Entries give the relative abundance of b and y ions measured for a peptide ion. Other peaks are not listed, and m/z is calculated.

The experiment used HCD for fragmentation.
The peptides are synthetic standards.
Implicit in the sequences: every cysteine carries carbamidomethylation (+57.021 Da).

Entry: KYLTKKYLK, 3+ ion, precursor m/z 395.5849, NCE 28
528.826 1.000 y8++
519.821 0.387 b8++
780.498 0.355 y6+
423.260 0.312 y3+
447.295 0.312 y7++
147.113 0.301 y1+
551.355 0.290 y4+
634.392 0.247 b5+
390.753 0.140 y6++
260.197 0.129 y2+
381.747 0.097 b6++
405.250 0.097 b3+
679.450 0.097 y5+
276.181 0.075 y4++
506.297 0.075 b4+
762.487 0.065 b6+
292.166 0.054 b2+
893.582 0.054 y7+
340.229 0.043 y5++
463.279 0.043 b7++

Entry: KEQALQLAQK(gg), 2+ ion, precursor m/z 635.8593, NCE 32
261.156 1.000 y1+
882.504 0.430 b8+
811.467 0.390 b7+
570.325 0.360 b5+
698.383 0.340 b6+
1010.563 0.280 b9+
460.251 0.260 y3+
258.145 0.250 b2+
389.214 0.200 y2+
573.336 0.160 y4+
457.241 0.130 b4+
386.203 0.050 b3+
814.478 0.050 y6+
701.394 0.040 y5+

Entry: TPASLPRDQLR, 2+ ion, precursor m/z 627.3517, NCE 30
416.262 1.000 y3+
175.119 0.667 y1+
838.442 0.667 b8+
576.828 0.333 y10++

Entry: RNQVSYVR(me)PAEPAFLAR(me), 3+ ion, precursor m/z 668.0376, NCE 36
688.414 1.000 y6+
985.547 0.990 y9+
189.135 0.960 y1+
815.428 0.600 b14++
657.849 0.580 b11++
741.894 0.470 b13++
748.374 0.390 b6+
847.442 0.360 b7+
871.970 0.360 b15++
907.489 0.330 b16++
923.502 0.290 y16++
802.451 0.280 y14++
509.283 0.250 b8++
866.481 0.220 y15++
888.494 0.220 y8+
817.457 0.210 y7+
585.310 0.190 b5+
752.917 0.170 y13++
493.277 0.150 y9++
520.324 0.100 y4+
399.210 0.090 b3+
591.361 0.090 y5+
344.711 0.080 y6++
498.278 0.080 b4+
709.401 0.080 y12++
271.151 0.070 b2+
293.159 0.040 b5++
373.256 0.040 y3+
260.172 0.030 y2+
593.328 0.030 b10++
578.335 0.020 y10++

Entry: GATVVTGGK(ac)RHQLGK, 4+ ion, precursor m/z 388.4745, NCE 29
562.320 1.000 y10++
611.854 0.580 y11++
511.796 0.470 y9++
129.066 0.120 b2+
204.134 0.120 y2+
553.807 0.120 b11++
375.216 0.110 y10+++
317.218 0.090 y3+
147.113 0.070 y1+
408.239 0.070 y11+++
483.286 0.070 y8++
230.114 0.050 b3+
428.250 0.040 b5+
1022.585 0.040 y9+
445.277 0.030 y4+
582.336 0.030 y5+
661.389 0.030 y12++
341.533 0.020 y9+++
369.540 0.020 b11+++
369.722 0.020 y6++
441.261 0.020 y12+++
738.437 0.020 y6+
454.775 0.010 y7++

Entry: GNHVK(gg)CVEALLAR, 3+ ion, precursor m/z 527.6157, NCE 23
672.404 1.000 y6+
543.361 0.960 y5+
455.222 0.800 b7++
519.743 0.790 b8++
555.261 0.490 b9++
472.324 0.470 y4+
359.240 0.380 y3+
405.687 0.330 b6++
611.803 0.250 b10++
771.472 0.200 y7+
246.156 0.160 y2+
587.324 0.120 y9++
668.346 0.120 b11++
325.672 0.110 b5++
408.199 0.110 b4+
650.337 0.110 b5+
705.388 0.110 y11++
636.858 0.100 y10++
466.255 0.090 y8++
309.131 0.080 b3+
810.368 0.080 b6+
909.436 0.080 b7+
931.503 0.080 y8+
386.240 0.050 y7++
175.119 0.040 y1+
703.864 0.040 b12++
172.072 0.030 b2+
336.706 0.030 y6++

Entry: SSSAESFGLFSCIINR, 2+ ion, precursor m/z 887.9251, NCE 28
1079.567 1.000 y9+
909.461 0.770 y7+
1313.667 0.540 y11+
762.393 0.510 y6+
1226.635 0.460 y10+
289.162 0.250 y2+
1022.545 0.230 y8+
402.246 0.180 y3+
1442.710 0.180 y12+
675.361 0.160 y5+
175.119 0.120 y1+
462.183 0.100 b5+
515.330 0.100 y4+
333.140 0.070 b4+
549.215 0.070 b6+
175.071 0.050 b2+
262.103 0.050 b3+
1513.747 0.050 y13+
696.284 0.030 b7+
753.305 0.030 b8+
1600.779 0.030 y14+

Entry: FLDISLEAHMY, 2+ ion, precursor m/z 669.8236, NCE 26
1078.487 1.000 y9+
376.187 0.650 b3+
850.376 0.650 y7+
261.160 0.340 b2+
763.344 0.240 y6+
182.081 0.220 y1+
963.460 0.220 y8+
489.271 0.170 b4+
650.260 0.130 y5+
521.218 0.110 y4+
450.181 0.100 y3+
1191.571 0.080 y10+
513.766 0.050 b9++
576.303 0.050 b5+

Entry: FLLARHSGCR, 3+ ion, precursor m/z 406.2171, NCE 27
478.746 1.000 y8++
535.288 0.350 y9++
422.204 0.140 y7++
261.160 0.050 b2+
175.119 0.020 y1+
616.262 0.020 y5+
386.685 0.010 y6++